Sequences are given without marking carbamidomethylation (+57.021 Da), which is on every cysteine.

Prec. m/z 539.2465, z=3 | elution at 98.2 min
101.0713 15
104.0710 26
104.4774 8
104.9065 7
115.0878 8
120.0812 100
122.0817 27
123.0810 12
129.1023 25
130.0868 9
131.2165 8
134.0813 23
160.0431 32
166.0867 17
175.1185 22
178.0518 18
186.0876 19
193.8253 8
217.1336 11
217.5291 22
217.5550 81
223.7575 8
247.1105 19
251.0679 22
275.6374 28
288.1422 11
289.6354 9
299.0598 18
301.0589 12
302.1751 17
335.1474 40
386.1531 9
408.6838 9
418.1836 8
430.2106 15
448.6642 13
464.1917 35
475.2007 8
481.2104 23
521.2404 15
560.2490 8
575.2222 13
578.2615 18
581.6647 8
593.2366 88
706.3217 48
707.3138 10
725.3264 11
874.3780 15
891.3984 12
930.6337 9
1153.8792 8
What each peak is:
* 175.1185 = y1 +R
* 335.1474 = y2 +C
* 464.1917 = y3 +E
* 593.2366 = y4 +E
* 706.3217 = y5 +I
* 891.3984 = y7 +GQ
* 247.1105 = b2 +VM[Oxidation]
* 481.2104 = b4 +FS
* 578.2615 = b5 +P
* 725.3264 = b6 +F
* 575.2222 = y4-H2O
* 408.6838 = y6-H2O++
* 874.3780 = y7-NH3
* 560.2490 = b5-H2O
* 707.3138 = b6-H2O
* 186.0876 = int(GQ)
* 430.2106 = int(PFGQ)
* 101.0713 = imm(Q)
* 120.0812 = imm(F)
Call: VM[Oxidation]FSPFGQIEECR
Match confidence: 99%
Formula: C70H106N18O22S2
Monoisotopic mass: 1614.7170 Da
Error: +0.4 ppm
Matched intensity: 49%
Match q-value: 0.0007
Protein: CUGBP Elav-like family member 2 (CELF2, O95319)
Location: 150-162
Organism: Homo sapiens
Neutral mass: 1614.718 Da

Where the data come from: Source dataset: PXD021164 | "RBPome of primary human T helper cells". Material from Homo sapiens was analysed. The study maps RNA-binding proteins (the RBPome) of primary T helper cells by UV crosslinking followed by oligo-dT RNA interactome capture and orthogonal organic phase separation. This human RNA interactome capture subset compares UV-crosslinked with non-crosslinked CD4+ T cell blasts cultured under TH0 conditions from separate donors, plus one induced regulatory T cell sample. UV crosslinking, oligo-dT capture, RNase A elution, acetone precipitation, urea denaturation, reduction/alkylation, Lys-C/trypsin digestion, C18 StageTip; EASY-nLC 1000, 50 cm C18 column, 100-min gradient, Q Exactive HF-X, DDA top 12 HCD, positive mode. Experimental condition: material: induced regulatory CD4+ T cells; treatment: UV crosslinking; extract: oligo-dT RNA interactome capture eluate, RNase treated. Digestion was done with trypsin. Fragmentation was carried out by HCD.